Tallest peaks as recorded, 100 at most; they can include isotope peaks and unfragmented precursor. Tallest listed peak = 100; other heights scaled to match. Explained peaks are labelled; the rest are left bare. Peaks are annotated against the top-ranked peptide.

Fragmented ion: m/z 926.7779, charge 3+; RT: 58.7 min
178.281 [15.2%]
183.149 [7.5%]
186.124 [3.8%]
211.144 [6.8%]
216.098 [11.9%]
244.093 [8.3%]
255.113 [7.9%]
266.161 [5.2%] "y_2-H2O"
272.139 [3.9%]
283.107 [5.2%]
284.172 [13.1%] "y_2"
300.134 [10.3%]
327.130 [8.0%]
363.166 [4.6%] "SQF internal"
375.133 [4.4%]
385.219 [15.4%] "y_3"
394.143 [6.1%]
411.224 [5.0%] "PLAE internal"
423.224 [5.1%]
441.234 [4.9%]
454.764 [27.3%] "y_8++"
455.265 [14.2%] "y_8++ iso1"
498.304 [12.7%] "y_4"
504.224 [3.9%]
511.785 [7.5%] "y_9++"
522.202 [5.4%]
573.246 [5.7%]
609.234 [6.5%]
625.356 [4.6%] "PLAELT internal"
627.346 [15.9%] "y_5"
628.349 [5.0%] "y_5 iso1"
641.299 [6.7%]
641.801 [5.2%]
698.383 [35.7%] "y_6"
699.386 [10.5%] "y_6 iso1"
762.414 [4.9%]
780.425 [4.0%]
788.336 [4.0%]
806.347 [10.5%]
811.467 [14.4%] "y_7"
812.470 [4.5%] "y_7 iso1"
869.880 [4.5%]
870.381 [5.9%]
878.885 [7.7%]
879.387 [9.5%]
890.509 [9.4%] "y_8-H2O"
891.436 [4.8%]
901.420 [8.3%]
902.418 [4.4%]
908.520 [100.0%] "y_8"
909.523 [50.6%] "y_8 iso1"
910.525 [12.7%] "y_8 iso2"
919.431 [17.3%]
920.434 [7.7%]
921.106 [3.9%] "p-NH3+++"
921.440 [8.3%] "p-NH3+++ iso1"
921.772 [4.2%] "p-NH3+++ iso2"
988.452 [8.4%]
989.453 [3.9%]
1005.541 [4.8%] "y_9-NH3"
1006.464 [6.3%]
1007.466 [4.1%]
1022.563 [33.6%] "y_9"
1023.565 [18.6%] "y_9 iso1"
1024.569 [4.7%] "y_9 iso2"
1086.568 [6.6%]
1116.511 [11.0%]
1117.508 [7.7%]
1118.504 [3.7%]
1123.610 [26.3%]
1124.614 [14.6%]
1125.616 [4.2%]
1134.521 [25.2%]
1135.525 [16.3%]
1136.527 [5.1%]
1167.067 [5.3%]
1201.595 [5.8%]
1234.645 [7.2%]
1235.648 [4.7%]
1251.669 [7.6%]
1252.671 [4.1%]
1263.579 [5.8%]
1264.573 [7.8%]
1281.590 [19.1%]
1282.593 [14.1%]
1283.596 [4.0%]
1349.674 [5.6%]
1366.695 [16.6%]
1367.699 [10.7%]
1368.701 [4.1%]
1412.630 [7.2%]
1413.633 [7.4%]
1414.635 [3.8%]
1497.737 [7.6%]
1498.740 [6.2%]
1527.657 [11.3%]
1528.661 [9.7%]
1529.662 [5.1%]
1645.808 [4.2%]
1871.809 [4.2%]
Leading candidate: EFFGNPQLSQFM(+15.99)DQANPLAELTHK (confidence 0.90)
Formula: C124H184N32O39S
Precursor error: -0.0 ppm
Share of listed intensity explained: 44%
Cleavages seen: 8 of 23
Order not fixed by the main ion series: E1-A15, H23-K24

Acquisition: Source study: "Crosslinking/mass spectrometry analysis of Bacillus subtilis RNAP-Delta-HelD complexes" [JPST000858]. The digestion used trypsin. Source instrument: Orbitrap Fusion Lumos.